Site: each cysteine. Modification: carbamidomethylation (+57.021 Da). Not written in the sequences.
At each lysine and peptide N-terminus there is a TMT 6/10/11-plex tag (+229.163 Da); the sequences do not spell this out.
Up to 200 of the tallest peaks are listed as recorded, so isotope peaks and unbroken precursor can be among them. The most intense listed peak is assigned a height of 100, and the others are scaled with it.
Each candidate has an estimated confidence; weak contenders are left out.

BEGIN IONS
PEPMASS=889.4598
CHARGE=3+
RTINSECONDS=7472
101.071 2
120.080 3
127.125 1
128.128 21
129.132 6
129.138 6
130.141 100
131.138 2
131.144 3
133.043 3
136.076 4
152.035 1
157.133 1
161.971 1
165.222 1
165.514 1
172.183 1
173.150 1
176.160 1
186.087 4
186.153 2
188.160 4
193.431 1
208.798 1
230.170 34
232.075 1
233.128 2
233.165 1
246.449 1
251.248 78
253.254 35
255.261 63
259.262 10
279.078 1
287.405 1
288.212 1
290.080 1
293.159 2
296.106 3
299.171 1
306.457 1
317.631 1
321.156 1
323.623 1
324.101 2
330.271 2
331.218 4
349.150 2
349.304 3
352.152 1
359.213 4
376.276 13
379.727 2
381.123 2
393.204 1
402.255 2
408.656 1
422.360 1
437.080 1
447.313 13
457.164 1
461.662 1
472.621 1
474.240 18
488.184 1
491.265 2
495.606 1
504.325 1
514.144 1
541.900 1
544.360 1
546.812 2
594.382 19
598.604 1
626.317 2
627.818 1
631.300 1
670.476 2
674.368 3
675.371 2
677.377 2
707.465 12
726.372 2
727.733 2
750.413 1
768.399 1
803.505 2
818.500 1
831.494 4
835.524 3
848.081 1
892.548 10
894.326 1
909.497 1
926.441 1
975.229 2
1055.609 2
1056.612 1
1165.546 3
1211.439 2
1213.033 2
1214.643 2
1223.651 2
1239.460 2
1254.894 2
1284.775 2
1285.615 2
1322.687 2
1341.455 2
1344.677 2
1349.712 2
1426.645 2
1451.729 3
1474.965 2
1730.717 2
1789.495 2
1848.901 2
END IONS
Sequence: EDKPYCAECYGQLFAK - secure, 99%
PTMs: only the fixed ones
Molecular formula: C111[13C]12H187N24[15N]3O34S2
Calculated monoisotopic mass: 2665.3489 Da
Source protein: Uncharacterized protein (MGAL_10B031643, A0A8B6FV73)
Residues: 513-528
Protein's organism: Mytilus galloprovincialis
Observed mass: 2665.358 Da
Order not fixed by the main ion series: P4-A7
Fragment matches: y1 = 376.276; y2 = 447.313; y3 = 594.382; y4 = 707.465; y5 = 835.524; y6 = 892.548; y7 = 1055.609; y9 = 1344.677; b1 = 359.213; b2 = 474.240; b3 = 831.494; b7 = 1322.687; b8 = 1451.729; b8 2+ = 726.372; y5-NH3 = 818.500; a1 = 331.218; a3 = 803.505; internal-GQL = 299.171; internal-YGQ = 349.150; internal-CYG = 381.123; Q immonium = 101.071; F immonium = 120.080; C(cam) immonium = 133.043; Y immonium = 136.076; whole tag = 230.170; reporter ion = 127.125; reporter ion = 128.128; reporter ion = 129.132; reporter ion = 129.138; reporter ion = 130.141; reporter ion = 131.138; reporter ion = 131.144; y7 isotope = 1056.612

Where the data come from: The sample was sourced from Mytilus galloprovincialis. The sample: run type: fraction series; material: hemocytes; tmt mix: 5 control and 5 Vibrio splendidus infected pools; fraction: high pH fraction 6. The proteins underwent trypsin digestion. MS instrument: LTQ Orbitrap Elite.